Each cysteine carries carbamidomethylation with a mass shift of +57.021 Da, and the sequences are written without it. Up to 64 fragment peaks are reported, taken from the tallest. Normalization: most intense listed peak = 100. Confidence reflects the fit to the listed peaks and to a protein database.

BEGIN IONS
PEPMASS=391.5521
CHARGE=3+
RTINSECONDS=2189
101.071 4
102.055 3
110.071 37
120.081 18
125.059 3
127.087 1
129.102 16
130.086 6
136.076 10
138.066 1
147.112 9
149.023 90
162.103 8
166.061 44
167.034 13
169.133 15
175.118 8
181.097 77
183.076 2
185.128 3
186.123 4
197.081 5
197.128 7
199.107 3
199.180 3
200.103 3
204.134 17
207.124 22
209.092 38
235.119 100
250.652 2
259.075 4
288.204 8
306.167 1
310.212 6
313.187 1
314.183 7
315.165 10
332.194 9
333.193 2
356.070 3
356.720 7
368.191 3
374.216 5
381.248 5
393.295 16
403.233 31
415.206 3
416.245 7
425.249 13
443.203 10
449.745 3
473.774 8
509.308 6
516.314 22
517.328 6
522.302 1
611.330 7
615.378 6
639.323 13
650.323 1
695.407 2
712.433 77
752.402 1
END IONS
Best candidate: EPPHPVLAQGK
Confidence in the match: 0.99
PTMs: none; Intensity explained: 43%; Cleavages seen: 10 of 10; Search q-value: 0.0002
Annotation:
- 712.433: y7
- 209.092: b2-H2O
- 110.071: imm. H
- 403.233: y4
- 516.314: y5
- 204.134: y2
- 129.102: y1-H2O
- 639.323: b6-H2O
- 425.249: y8^2+
- 315.165: y3-NH3
- 443.203: b4-H2O
- 147.112: y1
- 332.194: y3
- 473.774: y9^2+
- 356.720: y7^2+
- 314.183: y3-H2O
- 615.378: y6
- 509.308: PVLAQ internal
- 130.086: y1-NH3
- 310.212: PVL internal
- 381.248: PVLA internal
- 186.123: y2-H2O
- 101.071: imm. Q
- 199.107: a2
- 102.055: a1
- 695.407: y7-NH3
- 313.187: LAQ internal
- 522.302: y10^2+
- 752.402: b7-H2O

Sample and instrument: Peptides were generated by digestion with trypsin. The spectra come from Q Exactive HF, and fragmentation was by HCD.